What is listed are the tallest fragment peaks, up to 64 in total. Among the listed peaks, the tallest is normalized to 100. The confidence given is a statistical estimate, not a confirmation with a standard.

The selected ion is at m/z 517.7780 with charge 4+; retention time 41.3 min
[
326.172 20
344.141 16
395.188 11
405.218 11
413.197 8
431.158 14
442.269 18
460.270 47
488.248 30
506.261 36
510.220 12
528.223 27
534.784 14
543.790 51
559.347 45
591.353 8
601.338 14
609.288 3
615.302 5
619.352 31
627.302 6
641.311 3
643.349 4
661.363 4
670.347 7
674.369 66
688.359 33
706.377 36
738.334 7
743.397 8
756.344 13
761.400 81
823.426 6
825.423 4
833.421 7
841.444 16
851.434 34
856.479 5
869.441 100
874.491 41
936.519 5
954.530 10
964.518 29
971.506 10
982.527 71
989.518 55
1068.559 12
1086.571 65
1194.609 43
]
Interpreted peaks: y4 460.270; y5 +V 559.347; y6 +D 674.369; y7 +S 761.400; y8 +L 874.491; y9 +D 989.518; y10 +P 1086.571; y10^2+ 543.790; b3 +KFE 405.218; b4 +T 506.261; b5 +L 619.352; b6 +S 706.377; b7 +Y 869.441; b8 +L 982.527; b10 +PD 1194.609; y4-18 442.269; y7-18 743.397; y8-18 856.479; y9-18 971.506; y10-18 1068.559; y10-18^2+ 534.784; b4-18 488.248; b5-18 601.338; b6-18 688.359; b7-18 851.434; b8-18 964.518; a5 591.353; a7 841.444; a8 954.530; internal LPD 326.172; internal PDLSDV 627.302
Candidate: KFETLSYLPDLSDVELAK 0.99
Elemental formula: C95H150N20O31
Monoisotopic mass: 2067.0776 Da
Precursor mass error: +2.6 ppm
Explained intensity: 87%
Backbone bonds with an ion: 12 of 17
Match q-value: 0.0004
Residues whose order the peaks leave open: K1-E3, E15-K18

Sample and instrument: Sample: Arabidopsis thaliana. Sample conditions: strain: Col-0; time: 2.5 weeks growth; medium: soil, 16 hour photoperiod. Protease used: trypsin. MS instrument: Q Exactive.